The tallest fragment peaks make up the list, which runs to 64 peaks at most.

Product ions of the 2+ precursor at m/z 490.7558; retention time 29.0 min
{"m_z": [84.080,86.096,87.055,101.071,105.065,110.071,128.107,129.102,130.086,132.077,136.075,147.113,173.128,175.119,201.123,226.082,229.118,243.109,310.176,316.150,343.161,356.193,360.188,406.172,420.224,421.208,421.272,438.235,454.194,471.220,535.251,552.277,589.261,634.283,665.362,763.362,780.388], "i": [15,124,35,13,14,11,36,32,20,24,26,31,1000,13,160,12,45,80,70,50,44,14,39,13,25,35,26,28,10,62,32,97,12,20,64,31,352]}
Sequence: SIDINQYK, secure
Mods: none
Theoretical neutral mass: 979.4975 Da
Explained intensity: 92%
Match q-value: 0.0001
Taxon: Prevotella intermedia
Measured neutral mass: 979.497 Da
Fragment assignments: 84.080 K-NH3 immonium | 86.096 L/I immonium | 87.055 N immonium | 101.071 Q immonium | 129.102 y1-H2O | 130.086 y1-NH3 | 136.075 Y immonium | 147.113 y1 | 173.128 a2 | 201.123 b2 | 229.118 internal ID | 243.109 internal NQ | 310.176 y2 | 316.150 b3 | 343.161 internal DIN | 356.193 internal INQ | 406.172 internal NQY | 420.224 y3-H2O | 421.208 y3-NH3 | 438.235 y3 | 471.220 internal DINQ | 535.251 y4-NH3 | 552.277 y4 | 665.362 y5 | 763.362 y6-NH3 | 780.388 y6

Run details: Sample from Prevotella intermedia ATCC 25611 = DSM 20706. Sample details: strain: ATCC 25611; medium: brain-heart infusion and tryptic soy broth with hemin, vitamin K and cysteine; time: 24 h growth. Proteins were digested with trypsin. The mass spectrometer used for acquisition was Orbitrap Fusion Lumos.